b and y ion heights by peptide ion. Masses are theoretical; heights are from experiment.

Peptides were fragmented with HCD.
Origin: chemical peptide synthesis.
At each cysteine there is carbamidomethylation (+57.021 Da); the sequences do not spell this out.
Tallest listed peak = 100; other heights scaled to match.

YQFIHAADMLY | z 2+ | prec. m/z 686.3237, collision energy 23
182.081 66 y1
292.129 27 b2
295.165 42 y2
426.206 4 y3
439.198 5 b3
473.725 20 b8²⁺
539.245 57 b9²⁺
541.233 2 y4
552.282 2 b4
595.787 39 b10²⁺
604.792 1 y10²⁺
689.341 4 b5
760.378 5 b6
820.366 4 y7
831.415 8 b7
933.450 3 y8
946.442 29 b8
1077.482 100 b9
1080.518 19 y9
1190.566 44 b10

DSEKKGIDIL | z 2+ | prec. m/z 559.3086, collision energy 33
132.102 60 y1
203.066 25 b2
245.186 36 y2
332.109 5 b3
360.213 1 y3
379.706 15 b7²⁺
393.758 2 y7²⁺
437.219 100 b8²⁺
458.279 4 y8²⁺
460.204 2 b4
493.761 35 b9²⁺
501.795 22 y9²⁺
588.299 8 b5
645.320 6 b6
658.413 6 y6
758.404 20 b7
786.508 8 y7
873.431 31 b8
915.551 4 y8
986.515 8 b9

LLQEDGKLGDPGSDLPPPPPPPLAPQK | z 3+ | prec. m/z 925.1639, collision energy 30
147.113 3 y1
227.175 5 b2
355.234 4 b3
372.224 19 y3
375.729 5 y7²⁺
424.255 12 y8²⁺
443.261 1 y4
472.782 25 y9²⁺
484.277 2 b4
521.308 60 y10²⁺
569.835 43 y11²⁺
599.304 2 b5
618.361 100 y12²⁺
653.398 4 y6
656.325 1 b6
713.346 10 b14²⁺
750.451 13 y7
769.888 3 b15²⁺
784.420 5 b7
847.504 33 y8
897.504 6 b8
944.556 50 y9
954.525 3 b9
1041.609 50 y10
1069.552 24 b10
1138.662 28 y11
1166.605 4 b11
1235.715 10 y12
1425.686 8 b14
1538.770 18 b15

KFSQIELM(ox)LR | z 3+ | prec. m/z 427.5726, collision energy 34
175.119 34 y1
218.123 2 y3²⁺
274.665 10 y4²⁺
276.171 20 b2
288.203 41 y2
363.203 10 b3
435.238 58 y3
491.261 71 b4
548.323 100 y4
604.345 30 b5
677.365 59 y5
733.388 9 b6
790.449 3 y6
846.472 1 b7

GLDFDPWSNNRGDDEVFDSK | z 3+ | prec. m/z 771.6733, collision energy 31
147.113 4 y1
171.113 25 b2
234.145 34 y2
286.140 34 b3
349.172 11 y3
433.208 2 b4
496.240 13 y4
548.235 5 b5
595.309 4 y5
641.289 1 y11²⁺
698.310 3 y12²⁺
724.351 6 y6
741.826 11 y13²⁺
834.866 10 y14²⁺
839.378 4 y7
883.392 100 y15²⁺
940.906 13 y16²⁺
1011.427 2 y9
1014.440 10 y17²⁺
1071.954 16 y18²⁺

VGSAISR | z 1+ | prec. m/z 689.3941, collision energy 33
175.119 100 y1
244.129 15 b3
262.151 15 y2
315.166 90 b4
428.250 49 b5
515.282 17 b6

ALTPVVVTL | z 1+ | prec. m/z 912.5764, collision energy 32
185.128 34 b2
233.150 44 y2
286.176 70 b3
332.218 10 y3
383.229 10 b4
431.286 10 y4
482.297 93 b5
581.366 100 b6
627.408 77 y6
680.434 40 b7
728.455 5 y7
781.482 7 b8

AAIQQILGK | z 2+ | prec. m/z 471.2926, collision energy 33
143.081 30 b2
147.113 72 y1
204.134 76 y2
256.166 13 b3
317.218 64 y3
343.713 8 y6²⁺
384.224 5 b4
400.255 13 y7²⁺
430.302 35 y4
512.283 7 b5
558.361 57 y5
625.367 4 b6
686.420 100 y6
799.504 44 y7
870.541 9 y8